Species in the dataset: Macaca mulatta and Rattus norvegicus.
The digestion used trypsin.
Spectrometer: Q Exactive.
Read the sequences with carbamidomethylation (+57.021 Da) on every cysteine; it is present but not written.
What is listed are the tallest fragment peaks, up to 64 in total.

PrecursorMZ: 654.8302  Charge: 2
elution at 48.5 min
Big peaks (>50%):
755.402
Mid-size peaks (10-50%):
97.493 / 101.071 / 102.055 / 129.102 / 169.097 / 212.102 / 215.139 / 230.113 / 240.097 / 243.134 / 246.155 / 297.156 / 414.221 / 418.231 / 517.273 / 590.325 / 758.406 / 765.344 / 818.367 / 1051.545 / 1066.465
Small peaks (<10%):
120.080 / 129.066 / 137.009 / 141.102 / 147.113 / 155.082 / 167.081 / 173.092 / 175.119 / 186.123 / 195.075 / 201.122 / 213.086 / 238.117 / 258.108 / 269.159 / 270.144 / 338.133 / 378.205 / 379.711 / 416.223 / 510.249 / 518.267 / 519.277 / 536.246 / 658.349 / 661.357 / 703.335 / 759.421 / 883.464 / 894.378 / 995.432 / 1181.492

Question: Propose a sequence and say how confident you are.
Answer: QEPAQPPISDAR
Match probability: 99%
Next best: none in contention

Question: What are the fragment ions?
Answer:
a1 101.071
immonium E 102.055
y1 175.119
a2 230.113
b2-18 240.097
y2 246.155
b2 258.108
internal-PAQ 297.156
b3-17 338.133
y7^2 378.205
y10-18^2 517.273
b5-18 536.246
y6 658.349
y7 755.402
y8 883.464
y10 1051.545

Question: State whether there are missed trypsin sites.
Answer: Count: 0.

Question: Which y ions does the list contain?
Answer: y1, y2, y6, y7, y8 and y10.

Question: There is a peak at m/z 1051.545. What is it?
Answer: m/z 1051.545 represents y10, namely the last 10 residues (PAQPPISDAR), charge 1+.